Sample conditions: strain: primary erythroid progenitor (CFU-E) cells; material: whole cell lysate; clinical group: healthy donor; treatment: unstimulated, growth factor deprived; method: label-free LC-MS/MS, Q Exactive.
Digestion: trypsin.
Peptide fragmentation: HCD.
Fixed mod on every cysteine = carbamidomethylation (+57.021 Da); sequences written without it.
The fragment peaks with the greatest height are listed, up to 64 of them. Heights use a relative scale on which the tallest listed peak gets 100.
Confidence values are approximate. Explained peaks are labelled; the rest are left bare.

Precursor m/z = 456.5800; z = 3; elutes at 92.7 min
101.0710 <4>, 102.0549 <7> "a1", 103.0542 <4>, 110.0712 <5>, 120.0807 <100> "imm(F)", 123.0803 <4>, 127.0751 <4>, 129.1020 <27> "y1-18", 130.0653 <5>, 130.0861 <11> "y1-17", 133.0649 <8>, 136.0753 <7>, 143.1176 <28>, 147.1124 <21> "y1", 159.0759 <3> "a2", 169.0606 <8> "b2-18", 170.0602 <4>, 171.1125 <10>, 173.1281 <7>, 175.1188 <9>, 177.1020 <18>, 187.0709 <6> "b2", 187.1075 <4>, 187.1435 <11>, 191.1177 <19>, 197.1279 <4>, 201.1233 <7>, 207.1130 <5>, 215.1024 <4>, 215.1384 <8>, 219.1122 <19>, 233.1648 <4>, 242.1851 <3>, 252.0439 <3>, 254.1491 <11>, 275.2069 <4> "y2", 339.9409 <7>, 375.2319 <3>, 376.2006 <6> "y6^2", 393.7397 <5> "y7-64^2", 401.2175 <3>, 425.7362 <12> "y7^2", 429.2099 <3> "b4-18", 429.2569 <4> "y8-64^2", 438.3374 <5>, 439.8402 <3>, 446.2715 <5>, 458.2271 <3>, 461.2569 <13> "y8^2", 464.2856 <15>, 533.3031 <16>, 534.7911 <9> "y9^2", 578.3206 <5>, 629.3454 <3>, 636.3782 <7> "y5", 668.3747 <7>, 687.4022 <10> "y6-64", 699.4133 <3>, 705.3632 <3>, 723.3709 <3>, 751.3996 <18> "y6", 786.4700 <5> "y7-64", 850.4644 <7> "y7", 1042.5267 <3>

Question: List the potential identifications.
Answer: EGIFAVDTM(+15.99)LKK (99%)

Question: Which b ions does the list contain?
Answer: b2.

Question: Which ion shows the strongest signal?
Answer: The signal at m/z 120.0807 corresponds to imm(F), namely the immonium ion of phenylalanine.

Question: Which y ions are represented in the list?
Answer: y1, y2, y5, y6, y7, y8 and y9.

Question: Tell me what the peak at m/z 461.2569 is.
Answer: The peak at m/z 461.2569 is the ion y8^2, which here means the last 8 residues (AVDTMLKK), charge 2+.